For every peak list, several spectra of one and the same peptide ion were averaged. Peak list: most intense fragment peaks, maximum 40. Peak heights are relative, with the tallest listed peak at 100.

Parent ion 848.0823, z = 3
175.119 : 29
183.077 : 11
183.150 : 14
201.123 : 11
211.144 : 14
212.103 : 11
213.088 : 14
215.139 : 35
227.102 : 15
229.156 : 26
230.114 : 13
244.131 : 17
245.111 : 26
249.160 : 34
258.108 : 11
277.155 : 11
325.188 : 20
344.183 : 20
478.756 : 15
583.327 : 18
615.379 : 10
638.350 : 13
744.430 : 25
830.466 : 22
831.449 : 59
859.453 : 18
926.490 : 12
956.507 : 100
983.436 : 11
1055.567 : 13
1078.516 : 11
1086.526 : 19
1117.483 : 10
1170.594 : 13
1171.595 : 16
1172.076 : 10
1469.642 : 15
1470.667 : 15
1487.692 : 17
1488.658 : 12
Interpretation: EAGINVDYVLEFDVPDELIVDR, carrying a sodium ion in place of a proton (+21.982 Da) at an undetermined site
Reliability: 99%
Protein: Adenylate kinase (adk, P69441) | Position in protein: 98-119
Peaks accounted for:
175.119  y1
615.379  y5
744.430  y6
859.453  y7
956.507  y8
478.756  y8²⁺
1055.567  y9
1170.594  y10
1086.526  y18²⁺
1171.595  y20²⁺
258.108  b3
983.436  b9
1487.692  b13
183.077  b2-H2O
1078.516  b10-H2O
1469.642  b13-H2O
1470.667  b13-NH3
230.114  a3
213.088  int PD

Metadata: This one is from Escherichia coli. Spectra were acquired by HCD fragmentation.